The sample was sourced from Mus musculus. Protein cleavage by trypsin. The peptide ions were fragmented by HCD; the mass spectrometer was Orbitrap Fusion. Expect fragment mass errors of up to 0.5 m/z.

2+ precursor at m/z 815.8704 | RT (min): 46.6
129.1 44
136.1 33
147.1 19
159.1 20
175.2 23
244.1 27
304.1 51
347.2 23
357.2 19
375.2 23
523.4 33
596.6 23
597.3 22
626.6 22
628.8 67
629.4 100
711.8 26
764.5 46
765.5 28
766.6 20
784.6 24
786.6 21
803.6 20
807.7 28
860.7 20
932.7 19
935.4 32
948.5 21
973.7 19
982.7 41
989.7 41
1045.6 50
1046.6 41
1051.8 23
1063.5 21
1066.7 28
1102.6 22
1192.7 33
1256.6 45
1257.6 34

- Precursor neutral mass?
  1629.726 Da, where the mass equals 2 times (m/z − 1.00728).

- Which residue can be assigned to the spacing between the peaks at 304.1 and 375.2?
  The gap is 71.1, which matches alanine (A), residue mass 71.0.

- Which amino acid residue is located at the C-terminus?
  The residue is lysine (K).

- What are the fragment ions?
    129.1 y1-H2O
  147.1 y1
  159.1 imm W
  304.1 b3
  347.2 a4
  357.2 b4-H2O
  375.2 b4
  523.4 y10++
  628.8 y13++
  764.5 y7
  765.5 y7 13C
  948.5 y9
  1045.6 y10
  1046.6 y10 13C
  1102.6 y11
  1256.6 y13

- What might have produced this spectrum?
  MDGAPGGPPSWGM(+15.99)VAGK (prob. 99%)

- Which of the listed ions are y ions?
  y1, y7, y9, y10, y11 and y13.

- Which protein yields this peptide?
  Protein Shroom3 (Shroom3, Q9QXN0), residues 1197 to 1213.